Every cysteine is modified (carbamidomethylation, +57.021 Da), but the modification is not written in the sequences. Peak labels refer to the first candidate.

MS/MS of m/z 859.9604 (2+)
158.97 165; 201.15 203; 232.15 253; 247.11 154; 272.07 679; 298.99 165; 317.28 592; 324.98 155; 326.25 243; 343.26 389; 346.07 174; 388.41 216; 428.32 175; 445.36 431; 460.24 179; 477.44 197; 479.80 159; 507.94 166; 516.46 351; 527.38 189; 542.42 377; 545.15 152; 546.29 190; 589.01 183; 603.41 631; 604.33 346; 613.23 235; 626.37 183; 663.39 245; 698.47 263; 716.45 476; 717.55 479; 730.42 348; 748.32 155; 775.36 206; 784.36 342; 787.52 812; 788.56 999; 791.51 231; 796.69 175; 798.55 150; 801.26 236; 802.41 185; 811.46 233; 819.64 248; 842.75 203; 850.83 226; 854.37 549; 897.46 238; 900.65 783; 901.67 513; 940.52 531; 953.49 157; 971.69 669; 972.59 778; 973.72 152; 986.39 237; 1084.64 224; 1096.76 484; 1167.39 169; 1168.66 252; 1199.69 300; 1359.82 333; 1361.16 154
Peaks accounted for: y3 = 317.28, y4 = 445.36, y5 = 516.46, y6 = 603.41, y7 = 716.45, y8 = 787.52, y9 = 900.65, y10 = 971.69, y11 = 1084.64, b7 = 748.32, y4-NH3 = 428.32, y7-H2O = 698.47, b4-H2O = 343.26, b7-H2O = 730.42, parent-H2O^2+ = 850.83, y9 isotope = 901.67
Rank 1: STTACNLALALSAQGLK
Confidence in the match: confident, 99%
Modified residues: only the fixed ones
Calculated mass: 1717.9033 Da
Intensity explained: 35%
Bonds covered: 9 of 16
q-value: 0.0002
Source protein: Iron-sulfur cluster carrier protein (KEC54_26185, A0AAX3WE89)
Location: 130-146
Organism: Methylorubrum extorquens
Order not fixed by the main ion series: S1-N6, G15-K17

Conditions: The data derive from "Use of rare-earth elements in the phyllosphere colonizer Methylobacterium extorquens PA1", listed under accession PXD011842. Taxon: Methylorubrum extorquens PA1. Experimental condition: strain: PA1; material: bacterial cells; setting: in planta (Arabidopsis thaliana phyllosphere). The peptides result from digestion with trypsin. Acquisition details: instrument Orbitrap Fusion, fragmentation HCD. MS2 resolution: low (0.5 m/z tolerance).